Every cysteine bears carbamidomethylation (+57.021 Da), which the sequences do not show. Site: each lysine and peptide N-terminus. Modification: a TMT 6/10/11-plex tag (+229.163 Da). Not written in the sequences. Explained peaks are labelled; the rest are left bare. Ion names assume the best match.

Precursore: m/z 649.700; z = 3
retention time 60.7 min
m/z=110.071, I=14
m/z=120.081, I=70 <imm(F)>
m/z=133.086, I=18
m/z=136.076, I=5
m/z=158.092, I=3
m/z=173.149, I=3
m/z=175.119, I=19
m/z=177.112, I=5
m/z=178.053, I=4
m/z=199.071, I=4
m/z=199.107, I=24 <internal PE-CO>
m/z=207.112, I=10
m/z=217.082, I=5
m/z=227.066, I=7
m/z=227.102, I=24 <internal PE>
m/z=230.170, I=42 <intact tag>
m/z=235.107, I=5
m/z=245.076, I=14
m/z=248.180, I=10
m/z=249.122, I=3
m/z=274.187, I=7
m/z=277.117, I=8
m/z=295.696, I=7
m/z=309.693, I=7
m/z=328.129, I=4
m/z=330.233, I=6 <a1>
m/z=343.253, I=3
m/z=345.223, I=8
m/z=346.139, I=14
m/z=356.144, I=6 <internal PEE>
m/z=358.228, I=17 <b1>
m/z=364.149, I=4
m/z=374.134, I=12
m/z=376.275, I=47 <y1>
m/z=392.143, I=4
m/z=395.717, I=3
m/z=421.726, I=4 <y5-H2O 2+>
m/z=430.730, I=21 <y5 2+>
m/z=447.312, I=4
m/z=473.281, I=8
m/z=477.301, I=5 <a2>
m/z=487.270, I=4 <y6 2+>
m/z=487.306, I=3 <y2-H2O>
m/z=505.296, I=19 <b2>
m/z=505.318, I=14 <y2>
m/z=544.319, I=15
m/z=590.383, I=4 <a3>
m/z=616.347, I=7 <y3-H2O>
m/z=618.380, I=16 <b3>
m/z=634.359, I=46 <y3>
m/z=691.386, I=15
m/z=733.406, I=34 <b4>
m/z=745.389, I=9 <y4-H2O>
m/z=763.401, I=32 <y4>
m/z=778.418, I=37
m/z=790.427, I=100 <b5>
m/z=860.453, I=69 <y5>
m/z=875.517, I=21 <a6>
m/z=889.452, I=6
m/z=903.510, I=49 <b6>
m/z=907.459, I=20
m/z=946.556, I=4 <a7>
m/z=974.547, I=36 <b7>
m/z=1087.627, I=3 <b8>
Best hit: QFIDGLALPEEEK, high
Modified residues: only the fixed ones | Molecular formula: C83[13C]8H145N17[15N]2O27 | Calculated monoisotopic mass: 1946.0766 Da | Explained intensity: 70% | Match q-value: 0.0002 | Measured neutral mass: 1946.078 Da

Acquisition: For digestion, trypsin was used.